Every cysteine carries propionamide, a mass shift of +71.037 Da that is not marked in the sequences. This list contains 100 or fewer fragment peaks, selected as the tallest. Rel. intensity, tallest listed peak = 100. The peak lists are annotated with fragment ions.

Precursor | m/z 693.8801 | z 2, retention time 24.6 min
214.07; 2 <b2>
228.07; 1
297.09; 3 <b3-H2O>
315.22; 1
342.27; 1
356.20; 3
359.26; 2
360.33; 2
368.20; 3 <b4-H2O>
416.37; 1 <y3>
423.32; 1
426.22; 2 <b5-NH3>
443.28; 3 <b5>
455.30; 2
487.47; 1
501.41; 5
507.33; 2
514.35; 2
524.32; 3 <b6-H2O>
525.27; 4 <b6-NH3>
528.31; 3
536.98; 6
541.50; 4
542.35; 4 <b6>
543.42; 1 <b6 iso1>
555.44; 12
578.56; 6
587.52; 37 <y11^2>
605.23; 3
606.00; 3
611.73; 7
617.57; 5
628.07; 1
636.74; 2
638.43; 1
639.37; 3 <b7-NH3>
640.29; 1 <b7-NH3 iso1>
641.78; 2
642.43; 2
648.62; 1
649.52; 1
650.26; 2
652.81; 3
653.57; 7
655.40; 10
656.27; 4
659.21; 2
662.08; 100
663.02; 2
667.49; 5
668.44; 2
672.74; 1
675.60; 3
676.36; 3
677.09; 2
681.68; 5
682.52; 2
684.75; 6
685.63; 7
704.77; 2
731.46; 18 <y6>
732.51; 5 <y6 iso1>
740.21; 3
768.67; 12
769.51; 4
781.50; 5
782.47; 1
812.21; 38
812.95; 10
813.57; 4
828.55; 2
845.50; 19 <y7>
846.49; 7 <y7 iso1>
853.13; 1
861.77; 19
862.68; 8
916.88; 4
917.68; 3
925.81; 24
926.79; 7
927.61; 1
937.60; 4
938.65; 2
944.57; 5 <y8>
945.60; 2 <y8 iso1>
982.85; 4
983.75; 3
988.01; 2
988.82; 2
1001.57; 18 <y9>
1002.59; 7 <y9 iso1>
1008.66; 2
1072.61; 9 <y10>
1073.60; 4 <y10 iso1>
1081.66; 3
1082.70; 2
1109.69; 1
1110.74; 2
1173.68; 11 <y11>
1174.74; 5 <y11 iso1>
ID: NVTAGVNPM[+15.9949]ALKR (prob. 0.99)
Mods: oxidation on M9 | Formula: C58H103N19O18S | Theoretical neutral mass: 1385.7449 Da | Error: +0.5 ppm | Explained intensity: 30% | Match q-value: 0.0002 | Observed mass: 1385.746 Da

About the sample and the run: Experimental condition: run type: fraction series; organism: Methanosaeta and Candidatus Velamenicoccus archaeovorus (enrichment culture); material: cells; medium: methanogenic medium with limonene as carbon source; extract: 10 000 S pellet (10kS cells); fraction: gel slice 04. The proteins underwent trypsin digestion. MS instrument: LTQ Orbitrap Velos | fragmentation: CID. MS2 resolution: low (0.5 m/z tolerance).